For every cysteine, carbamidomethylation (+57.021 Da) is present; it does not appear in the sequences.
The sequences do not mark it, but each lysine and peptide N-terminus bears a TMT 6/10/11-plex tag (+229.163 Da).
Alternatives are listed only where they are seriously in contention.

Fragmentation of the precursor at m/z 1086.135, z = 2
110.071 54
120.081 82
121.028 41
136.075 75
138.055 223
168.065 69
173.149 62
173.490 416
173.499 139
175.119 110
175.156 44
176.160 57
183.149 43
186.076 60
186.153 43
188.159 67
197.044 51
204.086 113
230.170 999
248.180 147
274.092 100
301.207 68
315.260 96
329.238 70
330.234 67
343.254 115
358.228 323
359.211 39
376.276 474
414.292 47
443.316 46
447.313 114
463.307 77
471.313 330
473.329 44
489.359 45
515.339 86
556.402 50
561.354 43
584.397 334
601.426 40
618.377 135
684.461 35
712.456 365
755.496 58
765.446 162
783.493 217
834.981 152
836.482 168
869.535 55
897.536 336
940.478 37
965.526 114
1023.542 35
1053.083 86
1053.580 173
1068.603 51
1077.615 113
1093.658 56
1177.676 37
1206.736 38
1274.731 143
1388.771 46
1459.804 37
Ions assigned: tag ion 230.170 | y1 376.276 | b4 712.456 | b6 897.536 | b3 584.397 | b2 471.313 | b1 358.228 | b5 783.493 | y6 836.482 | y5 765.446 | y10 1274.731 | y4 618.377 | y2 447.313 | y7 965.526 | precursor-NH3++ 1077.615 | Imm-F 120.081 | a1 330.234 | a5 755.496 | b8 1093.658 | a6 869.535 | a3 556.402 | y11 1388.771 | a2 443.316 | y3 561.354 | b9 1206.736 | y12 1459.804 | y9 1177.676 | a4 684.461
Match: QLLQANPVLEAFGNAK
Confidence: 99%
Other contenders: nothing close
Molecular formula: C93[13C]8H165N23[15N]2O27; Calculated monoisotopic mass: 2170.2516 Da; Intensity explained: 61%; Cleavages seen: 15 of 15; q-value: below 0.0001; Observed mass: 2170.255 Da; Residues whose order the peaks leave open: none

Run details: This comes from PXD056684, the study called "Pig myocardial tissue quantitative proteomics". In terms of species, the sample is from Sus scrofa domesticus. The sample: strain: Large White; material: myocardial tissue. Proteolysis: trypsin. Peptides were fragmented with HCD and the spectra were recorded on Orbitrap Fusion.